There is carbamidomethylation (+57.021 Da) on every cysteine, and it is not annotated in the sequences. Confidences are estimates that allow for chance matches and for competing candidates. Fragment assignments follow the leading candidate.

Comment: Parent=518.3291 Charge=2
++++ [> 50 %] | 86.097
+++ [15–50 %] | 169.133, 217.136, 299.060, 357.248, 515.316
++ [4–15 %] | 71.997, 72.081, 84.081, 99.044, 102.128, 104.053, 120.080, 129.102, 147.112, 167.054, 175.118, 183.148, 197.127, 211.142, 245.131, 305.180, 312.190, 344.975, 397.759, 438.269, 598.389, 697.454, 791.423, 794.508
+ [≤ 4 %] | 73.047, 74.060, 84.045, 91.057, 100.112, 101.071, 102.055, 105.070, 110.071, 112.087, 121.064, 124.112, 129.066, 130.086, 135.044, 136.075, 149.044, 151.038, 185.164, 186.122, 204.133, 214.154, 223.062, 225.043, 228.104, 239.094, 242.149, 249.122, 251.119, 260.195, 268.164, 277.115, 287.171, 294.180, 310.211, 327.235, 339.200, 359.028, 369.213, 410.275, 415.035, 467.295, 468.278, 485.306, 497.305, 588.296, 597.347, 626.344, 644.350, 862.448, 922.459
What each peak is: 86.097 immonium L/I | 357.248 y3 | 397.759 y7^2+ | 129.102 y1-18 | 598.389 y5 | 147.112 y1 | 794.508 y7 | 438.269 b5 | 72.081 immonium V | 697.454 y6 | 84.081 immonium K-17 | 310.211 int. IPV | 242.149 b3 | 468.278 y4-17 | 130.086 y1-17 | 101.071 a2 | 129.066 b2 | 467.295 y4-18 | 260.195 y2 | 410.275 a5 | 214.154 a3 | 84.045 immonium Q-17 | 485.306 y4 | 339.200 b4 | 268.164 int. GIP
Proposed sequence: AGIPVLQPLK, almost certain, 99%
Modified residues: none
Calculated mass: 1034.6488 Da
Matched intensity: 41%
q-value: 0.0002

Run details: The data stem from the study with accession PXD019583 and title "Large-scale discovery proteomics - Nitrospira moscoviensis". Taxon: Nitrospira moscoviensis. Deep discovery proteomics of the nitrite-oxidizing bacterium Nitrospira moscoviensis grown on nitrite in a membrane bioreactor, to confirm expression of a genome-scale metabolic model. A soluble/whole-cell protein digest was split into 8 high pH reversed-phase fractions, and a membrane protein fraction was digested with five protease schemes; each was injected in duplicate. The sample: run type: fraction series; strain: M-1; genome: NZ_CP011801.1; material: cells; medium: NOB mineral salts medium with nitrite; setting: membrane bioreactor, steady state; extract: soluble protein fraction, high pH reversed-phase fractionated; fraction: high pH fraction 6. Protease: trypsin. Instrument | Q Exactive.